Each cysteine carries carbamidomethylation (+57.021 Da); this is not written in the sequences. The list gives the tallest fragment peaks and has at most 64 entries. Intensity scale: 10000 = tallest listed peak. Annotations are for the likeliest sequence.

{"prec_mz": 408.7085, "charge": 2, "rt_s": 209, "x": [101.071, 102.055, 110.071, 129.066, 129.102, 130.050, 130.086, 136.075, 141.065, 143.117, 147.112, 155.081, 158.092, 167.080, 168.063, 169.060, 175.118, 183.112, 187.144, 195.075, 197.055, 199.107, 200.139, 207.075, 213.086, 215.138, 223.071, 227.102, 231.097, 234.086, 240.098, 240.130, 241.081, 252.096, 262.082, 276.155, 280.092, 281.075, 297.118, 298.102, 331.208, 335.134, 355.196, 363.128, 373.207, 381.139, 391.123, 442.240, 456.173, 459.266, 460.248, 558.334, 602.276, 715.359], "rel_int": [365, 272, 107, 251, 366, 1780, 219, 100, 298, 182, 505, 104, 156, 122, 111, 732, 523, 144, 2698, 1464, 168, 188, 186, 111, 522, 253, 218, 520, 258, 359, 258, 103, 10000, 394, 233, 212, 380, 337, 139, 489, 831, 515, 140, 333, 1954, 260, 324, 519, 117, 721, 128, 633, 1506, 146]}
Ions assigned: y1 = 147.11 | y2 = 276.16 | y3 = 373.21 | y6 = 602.28 | y7 = 715.36 | b2 = 215.14 | y1-H2O = 129.10 | y1-NH3 = 130.09 | y3-H2O = 355.20 | a2 = 187.14 | immonium E = 102.06
Top candidate: TLGGDPEK
Probability correct: 99%
Modified residues: none; Formula: C34H57N9O14; Monoisotopic mass: 815.4025 Da; Matched intensity: 24%; Bonds covered: 5 of 7; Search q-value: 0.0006; Order not fixed by the main ion series: G3-D5

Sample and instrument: Protease used: trypsin. Measured on Orbitrap Fusion Lumos.